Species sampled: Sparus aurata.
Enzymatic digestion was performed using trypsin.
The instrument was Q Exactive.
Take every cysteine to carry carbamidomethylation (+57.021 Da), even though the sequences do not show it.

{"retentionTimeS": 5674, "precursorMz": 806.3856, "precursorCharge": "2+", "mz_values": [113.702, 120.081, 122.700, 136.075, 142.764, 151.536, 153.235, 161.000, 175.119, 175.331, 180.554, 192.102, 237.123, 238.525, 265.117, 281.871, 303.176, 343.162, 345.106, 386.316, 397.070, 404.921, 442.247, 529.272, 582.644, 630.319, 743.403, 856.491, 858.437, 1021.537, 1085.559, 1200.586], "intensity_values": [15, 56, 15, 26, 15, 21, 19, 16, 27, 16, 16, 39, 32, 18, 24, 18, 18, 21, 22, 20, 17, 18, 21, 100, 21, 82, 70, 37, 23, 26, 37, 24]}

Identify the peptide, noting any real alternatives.
YTFDNDLLTPEQR (near certain)

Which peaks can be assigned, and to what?
175.119 (y1) | 303.176 (y2) | 529.272 (y4) | 630.319 (y5) | 743.403 (y6) | 856.491 (y7) | 1085.559 (y9) | 1200.586 (y10) | 265.117 (b2) | 237.123 (a2) | 343.162 (internal NDL) | 345.106 (internal DND) | 120.081 (immonium F) | 136.075 (immonium Y)

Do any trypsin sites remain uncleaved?
None present.